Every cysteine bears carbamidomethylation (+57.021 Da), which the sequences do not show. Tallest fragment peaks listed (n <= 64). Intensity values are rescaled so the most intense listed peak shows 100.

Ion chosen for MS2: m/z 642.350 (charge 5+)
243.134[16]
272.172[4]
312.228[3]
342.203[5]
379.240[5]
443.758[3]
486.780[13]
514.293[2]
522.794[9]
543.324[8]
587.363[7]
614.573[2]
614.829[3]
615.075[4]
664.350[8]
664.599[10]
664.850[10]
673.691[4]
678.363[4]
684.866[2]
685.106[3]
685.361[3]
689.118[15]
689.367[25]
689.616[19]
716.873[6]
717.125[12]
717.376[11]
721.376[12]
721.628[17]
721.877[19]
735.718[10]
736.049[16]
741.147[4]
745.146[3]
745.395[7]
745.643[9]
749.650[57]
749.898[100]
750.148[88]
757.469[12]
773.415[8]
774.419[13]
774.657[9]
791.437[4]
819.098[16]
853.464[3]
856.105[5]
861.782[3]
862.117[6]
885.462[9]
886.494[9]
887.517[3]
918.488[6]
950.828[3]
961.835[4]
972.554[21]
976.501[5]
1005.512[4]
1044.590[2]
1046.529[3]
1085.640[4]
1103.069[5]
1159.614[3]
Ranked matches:
1. LVLEVAQHLGESTVRTIAMDGTEGLVRGQK, highly likely
Modified residues: none | Chemical formula: C137H235N41O45S | Monoisotopic mass: 3206.7081 Da | Intensity explained: 22% | Bonds covered: 13 of 29 | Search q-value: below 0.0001 | Protein match: ATP synthase F(1) complex catalytic subunit beta, mitochondrial (Atp5f1b, P56480) | Taxon: Mus musculus | Neutral mass: 3206.714 Da | Stretches of unproven order: L1-E4, G10-E11, S12-T13, V14-M19, G21-T22, G24-L25, V26-K30
Peaks accounted for:
243.134[16] (?)
272.172[4] (?)
312.228[3] (?)
342.203[5] (?)
379.240[5] (y7++)
443.758[3] (y8++)
486.780[13] (?)
514.293[2] (?)
522.794[9] (y10++)
543.324[8] (?)
587.363[7] (y5)
614.573[2] (?)
614.829[3] (?)
615.075[4] (?)
664.350[8] (?)
664.599[10] (?)
664.850[10] (?)
673.691[4] (y19+++)
678.363[4] (?)
684.866[2] (?)
685.106[3] (?)
685.361[3] (?)
689.118[15] (?)
689.367[25] (b13++)
689.616[19] (?)
716.873[6] (?)
717.125[12] (?)
717.376[11] (?)
721.376[12] (?)
721.628[17] (?)
721.877[19] (?)
735.718[10] (y21+++)
736.049[16] (y21+++ isotope)
741.147[4] (?)
745.146[3] (?)
745.395[7] (?)
745.643[9] (?)
749.650[57] (?)
749.898[100] (?)
750.148[88] (?)
757.469[12] (y7)
773.415[8] (y22+++)
774.419[13] (?)
774.657[9] (?)
791.437[4] (?)
819.098[16] (y23+++)
853.464[3] (?)
856.105[5] (?)
861.782[3] (y24+++)
862.117[6] (y24+++ isotope)
885.462[9] (y25+++)
886.494[9] (y8)
887.517[3] (?)
918.488[6] (y26+++)
950.828[3] (?)
961.835[4] (?)
972.554[21] (?)
976.501[5] (?)
1005.512[4] (?)
1044.590[2] (y10)
1046.529[3] (?)
1085.640[4] (?)
1103.069[5] (y21++)
1159.614[3] (y11)

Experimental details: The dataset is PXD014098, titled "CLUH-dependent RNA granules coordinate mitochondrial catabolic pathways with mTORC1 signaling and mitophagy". The sample was prepared from Mus musculus. Sample conditions: material: primary hepatocytes; genotype: liver-specific Cluh knockout. Protease used: trypsin. The instrument was Q Exactive, and the fragmentation method was HCD.